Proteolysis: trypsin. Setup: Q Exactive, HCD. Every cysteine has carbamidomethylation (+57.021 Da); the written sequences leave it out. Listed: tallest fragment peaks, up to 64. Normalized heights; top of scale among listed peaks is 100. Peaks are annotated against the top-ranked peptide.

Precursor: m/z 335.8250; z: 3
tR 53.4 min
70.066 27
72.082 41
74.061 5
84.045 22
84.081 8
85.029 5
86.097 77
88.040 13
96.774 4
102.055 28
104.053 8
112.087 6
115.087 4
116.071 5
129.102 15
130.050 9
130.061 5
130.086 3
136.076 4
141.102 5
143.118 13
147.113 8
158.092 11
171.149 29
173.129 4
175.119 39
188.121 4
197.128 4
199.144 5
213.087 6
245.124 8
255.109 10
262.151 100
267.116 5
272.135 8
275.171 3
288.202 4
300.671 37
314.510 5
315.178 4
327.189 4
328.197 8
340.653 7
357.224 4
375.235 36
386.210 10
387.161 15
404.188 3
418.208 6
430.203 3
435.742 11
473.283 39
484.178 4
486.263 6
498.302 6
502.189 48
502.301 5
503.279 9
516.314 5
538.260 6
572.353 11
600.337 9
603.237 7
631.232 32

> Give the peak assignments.
175.119: y1
262.151: y2
375.235: y3
188.121: y3^2
272.135: b2
387.161: b3
502.189: b4
631.232: b5
158.092: y1-NH3
245.124: y2-NH3
357.224: y3-H2O
486.263: y4-H2O
255.109: b2-NH3
484.178: b4-H2O
88.040: a1
603.237: a5
84.045: imm(E-H2O)
86.097: imm(L/I)
102.055: imm(E)
112.087: imm(R-NH3)

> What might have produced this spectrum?
DRDDELSR [99%]

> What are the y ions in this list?
y1, y2 and y3.

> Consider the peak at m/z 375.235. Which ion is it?
The signal at m/z 375.235 corresponds to y3, namely the last 3 residues (LSR), charge 1+.